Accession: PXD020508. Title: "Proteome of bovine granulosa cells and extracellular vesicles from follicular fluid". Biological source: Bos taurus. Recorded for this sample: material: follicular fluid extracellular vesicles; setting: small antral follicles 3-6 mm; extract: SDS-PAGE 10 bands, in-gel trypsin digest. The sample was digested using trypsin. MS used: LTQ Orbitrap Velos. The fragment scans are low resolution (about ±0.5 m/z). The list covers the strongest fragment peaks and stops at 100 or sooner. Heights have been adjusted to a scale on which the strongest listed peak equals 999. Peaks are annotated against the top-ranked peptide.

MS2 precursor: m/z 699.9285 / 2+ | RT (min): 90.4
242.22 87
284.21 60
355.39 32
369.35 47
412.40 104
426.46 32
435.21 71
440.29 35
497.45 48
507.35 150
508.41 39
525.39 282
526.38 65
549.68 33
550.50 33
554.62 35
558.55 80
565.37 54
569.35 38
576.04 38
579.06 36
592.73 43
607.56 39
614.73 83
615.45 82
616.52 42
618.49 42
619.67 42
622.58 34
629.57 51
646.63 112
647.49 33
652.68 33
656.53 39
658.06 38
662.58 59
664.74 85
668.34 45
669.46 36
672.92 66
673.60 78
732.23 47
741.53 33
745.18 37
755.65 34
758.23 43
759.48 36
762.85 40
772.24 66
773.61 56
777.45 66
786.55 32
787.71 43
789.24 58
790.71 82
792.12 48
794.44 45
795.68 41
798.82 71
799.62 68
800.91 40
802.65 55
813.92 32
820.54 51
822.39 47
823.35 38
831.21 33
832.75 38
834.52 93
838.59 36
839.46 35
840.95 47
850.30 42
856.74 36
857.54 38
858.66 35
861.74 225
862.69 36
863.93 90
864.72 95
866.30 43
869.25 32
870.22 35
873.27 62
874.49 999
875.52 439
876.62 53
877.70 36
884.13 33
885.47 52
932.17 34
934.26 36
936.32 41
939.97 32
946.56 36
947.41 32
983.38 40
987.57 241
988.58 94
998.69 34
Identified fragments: 874.49 [y7]; 875.52 [y7 iso1]; 525.39 [b5]; 987.57 [y8]; 507.35 [b5-H2O]; 412.40 [b4]; 988.58 [y8 iso1]; 435.21 [y3]; 777.45 [y6]; 526.38 [b5 iso1]; 284.21 [b3]; 946.56 [b9-H2O]
Suggested sequence: VALKIPLNDIFR - near certain, 99%
Formula: C66H111N17O16
Calculated monoisotopic mass: 1397.8395 Da
Mass error: +2.1 ppm
Share of listed intensity explained: 37%
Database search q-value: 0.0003
Protein match: Lysosome-associated membrane glycoprotein 2 (LAMP2, F6RXB9)
Protein positions: 231-242
Observed mass: 1397.842 Da